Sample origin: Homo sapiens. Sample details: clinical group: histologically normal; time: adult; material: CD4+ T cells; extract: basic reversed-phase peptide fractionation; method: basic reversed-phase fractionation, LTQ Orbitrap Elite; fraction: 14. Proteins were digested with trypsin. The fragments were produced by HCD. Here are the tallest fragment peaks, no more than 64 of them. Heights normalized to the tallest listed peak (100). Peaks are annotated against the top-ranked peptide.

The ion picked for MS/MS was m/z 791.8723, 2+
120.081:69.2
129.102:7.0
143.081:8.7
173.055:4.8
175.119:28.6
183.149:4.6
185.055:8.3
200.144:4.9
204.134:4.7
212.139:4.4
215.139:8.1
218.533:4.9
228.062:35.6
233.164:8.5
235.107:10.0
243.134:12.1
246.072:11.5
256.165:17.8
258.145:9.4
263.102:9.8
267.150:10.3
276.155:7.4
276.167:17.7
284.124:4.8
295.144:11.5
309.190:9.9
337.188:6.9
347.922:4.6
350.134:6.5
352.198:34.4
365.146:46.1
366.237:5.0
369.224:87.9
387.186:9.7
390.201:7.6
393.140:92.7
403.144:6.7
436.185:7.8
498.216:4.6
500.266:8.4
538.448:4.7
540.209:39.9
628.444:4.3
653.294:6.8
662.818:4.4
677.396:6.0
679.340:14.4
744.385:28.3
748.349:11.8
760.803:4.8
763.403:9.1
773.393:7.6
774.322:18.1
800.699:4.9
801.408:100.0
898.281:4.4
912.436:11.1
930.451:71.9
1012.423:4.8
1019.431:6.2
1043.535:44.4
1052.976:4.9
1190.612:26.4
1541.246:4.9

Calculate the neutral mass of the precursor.
The calculation (m/z − 1.00728) × 2 returns 1581.730 Da.

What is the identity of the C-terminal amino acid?
R, that is, arginine.

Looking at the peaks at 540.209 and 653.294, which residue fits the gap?
gap=113.085; residue=leucine or isoleucine (L/I); residue mass=113.084

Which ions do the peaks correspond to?
120.081 [imm. F]; 175.119 [y1+]; 215.139 [internal-LE-CO]; 228.062 [b2-H2O+]; 235.107 [internal-DF-CO]; 243.134 [internal-LE]; 246.072 [b2+]; 263.102 [internal-DF]; 267.150 [internal-FF-CO]; 284.124 [internal-EGP]; 295.144 [internal-FF]; 352.198 [y3-NH3+]; 365.146 [a3+]; 369.224 [y3+]; 390.201 [internal-FLE]; 393.140 [b3+]; 500.266 [y4+]; 540.209 [b4+]; 653.294 [b5+]; 744.385 [y6+]; 801.408 [y7+]; 912.436 [y8-H2O+]; 930.451 [y8+]; 1043.535 [y9+]; 1190.612 [y10+]

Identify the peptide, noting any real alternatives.
[Carbamyl]-SDFFLEGPFMPPR
Est. probability: 99%